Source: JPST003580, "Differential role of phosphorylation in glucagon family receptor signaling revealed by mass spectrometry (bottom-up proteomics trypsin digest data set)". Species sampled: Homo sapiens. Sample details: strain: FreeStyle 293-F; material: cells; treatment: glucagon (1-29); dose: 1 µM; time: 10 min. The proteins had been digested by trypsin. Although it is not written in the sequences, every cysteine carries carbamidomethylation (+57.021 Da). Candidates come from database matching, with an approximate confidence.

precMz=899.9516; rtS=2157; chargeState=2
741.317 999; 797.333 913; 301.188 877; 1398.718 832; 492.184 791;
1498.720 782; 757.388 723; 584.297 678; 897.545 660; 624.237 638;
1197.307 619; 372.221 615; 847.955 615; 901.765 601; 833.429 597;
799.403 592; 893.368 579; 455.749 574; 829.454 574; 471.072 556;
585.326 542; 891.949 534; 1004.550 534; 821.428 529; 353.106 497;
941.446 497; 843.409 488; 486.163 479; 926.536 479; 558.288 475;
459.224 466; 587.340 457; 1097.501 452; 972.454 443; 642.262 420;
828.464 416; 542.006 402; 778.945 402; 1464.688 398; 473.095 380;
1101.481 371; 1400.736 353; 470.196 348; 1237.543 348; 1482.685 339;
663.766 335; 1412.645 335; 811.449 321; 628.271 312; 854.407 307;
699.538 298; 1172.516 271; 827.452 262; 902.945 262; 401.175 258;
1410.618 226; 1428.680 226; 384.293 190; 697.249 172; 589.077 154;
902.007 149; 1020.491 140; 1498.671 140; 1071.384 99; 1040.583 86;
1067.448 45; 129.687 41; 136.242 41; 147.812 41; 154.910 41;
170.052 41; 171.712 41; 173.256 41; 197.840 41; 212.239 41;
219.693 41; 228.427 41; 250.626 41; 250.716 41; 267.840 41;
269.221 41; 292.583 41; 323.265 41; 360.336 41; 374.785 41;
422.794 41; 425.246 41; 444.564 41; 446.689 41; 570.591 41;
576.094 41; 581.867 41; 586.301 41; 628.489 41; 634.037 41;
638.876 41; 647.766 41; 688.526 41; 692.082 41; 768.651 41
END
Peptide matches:
1. TGQNSGDVNVEINVAPGK	0.70
2. something unlisted	0.30
Peak annotations:
y3	301.188
y4	372.221
b4	401.175
b5-H2O	470.196
y6	585.326
b8-H2O	741.317
y8	827.452
y9	926.536
b10	972.454
y10	1040.583
b11	1101.481
y14	1398.718
b15	1498.720